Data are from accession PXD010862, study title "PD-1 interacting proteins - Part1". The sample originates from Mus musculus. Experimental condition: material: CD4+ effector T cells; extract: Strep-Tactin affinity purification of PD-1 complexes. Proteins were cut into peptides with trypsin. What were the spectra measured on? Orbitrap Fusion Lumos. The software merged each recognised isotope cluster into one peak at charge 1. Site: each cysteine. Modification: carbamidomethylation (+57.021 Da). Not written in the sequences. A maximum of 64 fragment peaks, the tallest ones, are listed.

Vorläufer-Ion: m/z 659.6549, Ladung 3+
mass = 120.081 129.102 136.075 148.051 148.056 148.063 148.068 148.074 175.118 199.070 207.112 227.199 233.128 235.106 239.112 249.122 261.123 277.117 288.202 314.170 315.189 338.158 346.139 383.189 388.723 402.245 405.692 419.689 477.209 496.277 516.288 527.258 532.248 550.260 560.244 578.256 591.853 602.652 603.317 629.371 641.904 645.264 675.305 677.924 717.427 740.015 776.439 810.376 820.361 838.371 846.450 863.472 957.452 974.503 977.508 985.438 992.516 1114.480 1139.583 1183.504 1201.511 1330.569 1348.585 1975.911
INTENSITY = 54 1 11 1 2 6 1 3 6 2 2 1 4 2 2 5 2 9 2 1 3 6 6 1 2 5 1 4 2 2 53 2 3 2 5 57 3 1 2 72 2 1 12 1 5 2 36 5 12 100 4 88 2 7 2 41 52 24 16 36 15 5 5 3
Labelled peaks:
175.118  y1
288.202  y2
402.245  y3
516.288  y4
629.371  y5
315.189  y5^2+
776.439  y6
388.723  y6^2+
863.472  y7
992.516  y8
1139.583  y9
239.112  b2
578.256  b5
675.305  b6
338.158  b6^2+
838.371  b7
419.689  b7^2+
985.438  b8
1114.480  b9
1201.511  b10
1348.585  b11
846.450  y7-NH3
974.503  y8-H2O
560.244  b5-H2O
820.361  b7-H2O
1183.504  b10-H2O
1330.569  b11-H2O
550.260  a5
810.376  a7
207.112  SF-CO internal
233.128  PY-CO internal
235.106  SF internal
249.122  FE-CO internal
261.123  PY internal
277.117  FE internal
477.209  HN[-17.0265]LE internal
120.081  imm(F)
136.075  imm(Y)
Possible peptides:
1) THN[-17.0265]LEPYFESFINNLR | 70%
Observed mass: 1975.943 Da